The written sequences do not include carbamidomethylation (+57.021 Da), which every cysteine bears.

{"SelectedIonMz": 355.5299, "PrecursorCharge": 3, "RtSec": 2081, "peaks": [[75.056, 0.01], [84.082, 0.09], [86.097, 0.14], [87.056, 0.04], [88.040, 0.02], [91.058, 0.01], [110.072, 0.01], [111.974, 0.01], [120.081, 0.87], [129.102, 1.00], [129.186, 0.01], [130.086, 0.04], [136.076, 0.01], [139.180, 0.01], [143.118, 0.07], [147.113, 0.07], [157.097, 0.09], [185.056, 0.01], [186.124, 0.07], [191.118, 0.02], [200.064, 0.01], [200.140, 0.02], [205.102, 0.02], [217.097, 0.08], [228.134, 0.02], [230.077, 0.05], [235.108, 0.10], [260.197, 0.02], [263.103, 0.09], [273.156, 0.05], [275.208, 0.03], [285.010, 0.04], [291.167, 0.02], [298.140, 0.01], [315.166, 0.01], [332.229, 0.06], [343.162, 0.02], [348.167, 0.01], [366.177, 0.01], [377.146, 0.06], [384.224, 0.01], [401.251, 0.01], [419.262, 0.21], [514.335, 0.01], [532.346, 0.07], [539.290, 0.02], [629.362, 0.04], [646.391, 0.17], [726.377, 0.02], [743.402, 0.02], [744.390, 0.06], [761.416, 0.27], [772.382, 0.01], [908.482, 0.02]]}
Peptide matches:
1) GVFDNLSGKK (prob. 0.99)
Mods: none; Calculated mass: 1063.5662 Da; Error: +1.6 ppm; Intensity explained: 89%; Bond coverage: 8 of 9; Residues the ladder does not order: G1-V2
Annotation:
mz,ion
84.08,immonium K-17
86.10,immonium L/I
87.06,immonium N
88.04,immonium D
120.08,immonium F
129.10,a2
130.09,y1-17
147.11,y1
157.10,b2
186.12,internal GK
200.14,internal NL-28
228.13,internal NL
230.08,internal DN
235.11,internal FD-28
263.10,internal FD
273.16,internal SGK
275.21,y2
315.17,internal NLS
332.23,y3
343.16,internal DNL
377.15,internal FDN
401.25,y4-18
419.26,y4
514.34,y5-18
532.35,y5
629.36,y6-17
646.39,y6
743.40,y7-18
744.39,y7-17
761.42,y7
908.48,y8

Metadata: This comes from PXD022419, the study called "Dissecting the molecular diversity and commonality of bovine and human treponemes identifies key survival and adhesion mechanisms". Conditions of this sample: organism: Treponema phagedenis; material: cell pellet. Digest: trypsin. Data acquired on Q Exactive.